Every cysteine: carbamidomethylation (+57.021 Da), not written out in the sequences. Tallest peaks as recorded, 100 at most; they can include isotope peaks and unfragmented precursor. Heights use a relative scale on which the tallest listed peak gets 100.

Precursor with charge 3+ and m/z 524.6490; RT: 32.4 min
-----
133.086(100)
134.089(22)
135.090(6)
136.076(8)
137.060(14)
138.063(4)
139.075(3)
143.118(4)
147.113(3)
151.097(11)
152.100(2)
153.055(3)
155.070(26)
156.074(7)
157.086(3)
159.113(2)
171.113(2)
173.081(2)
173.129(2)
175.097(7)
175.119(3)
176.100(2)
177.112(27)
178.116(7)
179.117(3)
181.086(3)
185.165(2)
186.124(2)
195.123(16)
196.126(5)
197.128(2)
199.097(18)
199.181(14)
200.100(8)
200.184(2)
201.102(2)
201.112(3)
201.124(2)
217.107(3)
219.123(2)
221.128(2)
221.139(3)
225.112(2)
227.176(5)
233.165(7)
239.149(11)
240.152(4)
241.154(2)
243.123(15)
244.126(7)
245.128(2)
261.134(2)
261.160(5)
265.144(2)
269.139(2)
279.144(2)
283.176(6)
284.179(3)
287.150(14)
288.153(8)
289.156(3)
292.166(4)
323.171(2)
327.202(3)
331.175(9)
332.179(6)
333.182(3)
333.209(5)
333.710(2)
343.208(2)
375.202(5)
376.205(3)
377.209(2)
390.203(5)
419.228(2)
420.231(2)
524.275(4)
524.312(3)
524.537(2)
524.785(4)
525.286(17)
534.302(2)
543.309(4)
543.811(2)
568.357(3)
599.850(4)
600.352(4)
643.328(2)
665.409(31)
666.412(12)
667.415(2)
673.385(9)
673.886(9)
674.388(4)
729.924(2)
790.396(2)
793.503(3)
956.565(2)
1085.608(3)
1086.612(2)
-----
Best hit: IIFLEYKPPKPAR - confident, 99%
Mods: none
Molecular formula: C77H122N18O17
Theoretical neutral mass: 1570.9235 Da
Error: +1.0 ppm
Share of listed intensity explained: 21%
Backbone bonds with an ion: 10 of 12
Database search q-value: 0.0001
Residues whose order the peaks leave open: P9-K10, P11-A12
Assigned peaks: Y immonium (136.076) | y1 (175.119) | a2 (199.181) | a2+i (200.184) | b2 (227.176) | y6^2 (333.209) | y6^2+i (333.710) | y3 (343.208) | y9-H2O^2 (534.302) | y9^2 (543.309) | y9^2+i (543.811) | y5 (568.357) | y10^2 (599.850) | y10^2+i (600.352) | y6 (665.409) | y6+i (666.412) | y6+2i (667.415) | y11^2 (673.385) | y11^2+i (673.886) | y11^2+2i (674.388) | y12^2 (729.924) | y7 (793.503) | y8 (956.565) | y9 (1085.608) | y9+i (1086.612)

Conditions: The sample derives from Drosophila melanogaster. Recorded for this sample: material: ovary; genotype: transgenic Zucchini-TurboID; treatment: bait: Zucchini-TurboID; extract: streptavidin-enriched biotinylated peptides. Digestion enzyme: trypsin. MS instrument: Orbitrap Eclipse | fragmentation: HCD.